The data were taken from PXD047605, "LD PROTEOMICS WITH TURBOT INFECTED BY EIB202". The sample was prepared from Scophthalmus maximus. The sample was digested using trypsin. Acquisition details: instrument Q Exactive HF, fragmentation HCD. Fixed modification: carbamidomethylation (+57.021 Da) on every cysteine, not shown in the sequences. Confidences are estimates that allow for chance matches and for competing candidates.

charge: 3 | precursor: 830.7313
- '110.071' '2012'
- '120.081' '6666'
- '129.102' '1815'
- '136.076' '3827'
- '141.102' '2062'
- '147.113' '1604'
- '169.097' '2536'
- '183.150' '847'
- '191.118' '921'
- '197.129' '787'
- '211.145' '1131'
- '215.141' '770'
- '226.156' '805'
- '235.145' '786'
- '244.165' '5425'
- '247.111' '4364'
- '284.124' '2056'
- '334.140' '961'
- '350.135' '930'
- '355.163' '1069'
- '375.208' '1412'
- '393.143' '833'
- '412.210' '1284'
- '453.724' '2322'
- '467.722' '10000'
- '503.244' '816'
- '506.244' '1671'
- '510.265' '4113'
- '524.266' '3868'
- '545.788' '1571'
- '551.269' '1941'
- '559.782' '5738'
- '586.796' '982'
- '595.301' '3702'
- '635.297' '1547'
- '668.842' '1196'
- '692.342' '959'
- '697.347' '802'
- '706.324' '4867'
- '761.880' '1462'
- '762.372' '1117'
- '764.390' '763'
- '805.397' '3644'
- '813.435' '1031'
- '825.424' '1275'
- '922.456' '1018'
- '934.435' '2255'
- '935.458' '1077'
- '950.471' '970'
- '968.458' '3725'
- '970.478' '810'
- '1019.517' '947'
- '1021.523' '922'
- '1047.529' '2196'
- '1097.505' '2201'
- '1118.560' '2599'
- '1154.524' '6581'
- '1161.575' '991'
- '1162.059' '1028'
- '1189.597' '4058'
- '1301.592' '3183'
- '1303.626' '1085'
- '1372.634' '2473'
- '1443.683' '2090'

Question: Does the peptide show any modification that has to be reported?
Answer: No.

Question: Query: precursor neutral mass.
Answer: Neutral mass: 2489.172 Da; formula: (m/z − 1.00728) × 3.

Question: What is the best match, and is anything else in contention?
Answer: PADAVTHNQLAAFGEYVAEMMPK, 99%

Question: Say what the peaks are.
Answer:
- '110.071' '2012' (imm. H)
- '120.081' '6666' (imm. F)
- '129.102' '1815' (y1-18)
- '136.076' '3827' (imm. Y)
- '141.102' '2062' (a2)
- '147.113' '1604' (y1)
- '169.097' '2536' (b2)
- '183.150' '847' (unassigned)
- '191.118' '921' (unassigned)
- '197.129' '787' (unassigned)
- '211.145' '1131' (unassigned)
- '215.141' '770' (unassigned)
- '226.156' '805' (y2-18)
- '235.145' '786' (unassigned)
- '244.165' '5425' (y2)
- '247.111' '4364' (unassigned)
- '284.124' '2056' (b3)
- '334.140' '961' (int FGE)
- '350.135' '930' (int GEY)
- '355.163' '1069' (b4)
- '375.208' '1412' (y3)
- '393.143' '833' (unassigned)
- '412.210' '1284' (unassigned)
- '453.724' '2322' (unassigned)
- '467.722' '10000' (b9^2)
- '503.244' '816' (unassigned)
- '506.244' '1671' (y4)
- '510.265' '4113' (unassigned)
- '524.266' '3868' (b10^2)
- '545.788' '1571' (unassigned)
- '551.269' '1941' (b11-17^2)
- '559.782' '5738' (b11^2)
- '586.796' '982' (b12-17^2)
- '595.301' '3702' (b12^2)
- '635.297' '1547' (y5)
- '668.842' '1196' (b13^2)
- '692.342' '959' (b7)
- '697.347' '802' (b14^2)
- '706.324' '4867' (y6)
- '761.880' '1462' (b15^2)
- '762.372' '1117' (unassigned)
- '764.390' '763' (unassigned)
- '805.397' '3644' (y7)
- '813.435' '1031' (unassigned)
- '825.424' '1275' (unassigned)
- '922.456' '1018' (unassigned)
- '934.435' '2255' (b9)
- '935.458' '1077' (unassigned)
- '950.471' '970' (unassigned)
- '968.458' '3725' (y8)
- '970.478' '810' (unassigned)
- '1019.517' '947' (unassigned)
- '1021.523' '922' (unassigned)
- '1047.529' '2196' (b10)
- '1097.505' '2201' (y9)
- '1118.560' '2599' (b11)
- '1154.524' '6581' (y10)
- '1161.575' '991' (unassigned)
- '1162.059' '1028' (unassigned)
- '1189.597' '4058' (b12)
- '1301.592' '3183' (y11)
- '1303.626' '1085' (unassigned)
- '1372.634' '2473' (y12)
- '1443.683' '2090' (y13)

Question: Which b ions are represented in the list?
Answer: b2, b3, b4, b7, b9, b10, b11, b12, b13, b14 and b15.

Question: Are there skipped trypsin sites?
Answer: The peptide contains none.

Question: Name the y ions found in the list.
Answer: y1, y2, y3, y4, y5, y6, y7, y8, y9, y10, y11, y12 and y13.

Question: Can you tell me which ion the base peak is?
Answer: m/z 467.722 is b9^2: the first 9 residues (PADAVTHNQ), charge 2+.